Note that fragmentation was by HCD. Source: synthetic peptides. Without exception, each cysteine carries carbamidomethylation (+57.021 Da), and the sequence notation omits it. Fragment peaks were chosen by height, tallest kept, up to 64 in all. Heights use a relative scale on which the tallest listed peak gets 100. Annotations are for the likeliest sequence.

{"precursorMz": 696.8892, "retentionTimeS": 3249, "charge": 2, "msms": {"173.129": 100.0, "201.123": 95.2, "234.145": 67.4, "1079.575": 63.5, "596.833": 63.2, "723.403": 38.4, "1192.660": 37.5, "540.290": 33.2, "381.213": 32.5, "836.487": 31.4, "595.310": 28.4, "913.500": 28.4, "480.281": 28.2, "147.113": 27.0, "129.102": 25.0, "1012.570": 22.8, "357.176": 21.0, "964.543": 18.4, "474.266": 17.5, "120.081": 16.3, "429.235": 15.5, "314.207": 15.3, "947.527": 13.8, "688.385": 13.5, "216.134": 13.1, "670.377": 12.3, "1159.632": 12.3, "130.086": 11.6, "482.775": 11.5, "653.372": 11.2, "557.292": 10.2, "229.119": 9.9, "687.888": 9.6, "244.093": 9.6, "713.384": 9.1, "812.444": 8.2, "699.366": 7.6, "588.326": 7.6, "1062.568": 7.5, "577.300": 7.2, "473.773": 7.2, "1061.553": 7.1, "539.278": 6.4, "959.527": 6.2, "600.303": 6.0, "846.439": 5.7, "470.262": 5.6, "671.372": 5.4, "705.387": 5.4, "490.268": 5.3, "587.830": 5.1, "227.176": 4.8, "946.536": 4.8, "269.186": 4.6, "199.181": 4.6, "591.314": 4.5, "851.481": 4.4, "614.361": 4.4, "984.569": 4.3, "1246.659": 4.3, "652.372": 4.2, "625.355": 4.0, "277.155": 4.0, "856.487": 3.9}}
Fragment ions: 147.113 y1, 234.145 y2, 381.213 y3, 480.281 y4, 595.310 y5, 723.403 y6, 836.487 y7, 964.543 y8, 482.775 y8(2+), 1079.575 y9, 540.290 y9(2+), 1192.660 y10, 596.833 y10(2+), 653.372 y11(2+), 201.123 b2, 314.207 b3, 429.235 b4, 557.292 b5, 670.377 b6, 913.500 b8, 1012.570 b9, 1159.632 b10, 1246.659 b11, 129.102 y1-H2O, 130.086 y1-NH3, 216.134 y2-H2O, 577.300 y5-H2O, 705.387 y6-H2O, 946.536 y8-H2O, 947.527 y8-NH3, 473.773 y8-H2O(2+), 474.266 y8-NH3(2+), 1061.553 y9-H2O, 587.830 y10-H2O(2+), 539.278 b5-H2O, 652.372 b6-H2O, 173.129 a2, 984.569 a9, 687.888 p-H2O(2+), 199.181 int. LL-CO, 227.176 int. LL, 229.119 int. LD, 244.093 int. DQ, 357.176 int. LDQ, 470.262 int. LLDQ, 490.268 int. KDVF, 120.081 imm. F, 688.385 p-H2O(2+)+i
Likeliest peptide: SLLDQLKDVFSK (prob. 0.99)
PTMs: none
Formula: C63H105N15O20
Monoisotopic mass: 1391.7660 Da
Backbone bonds with an ion: 11 of 11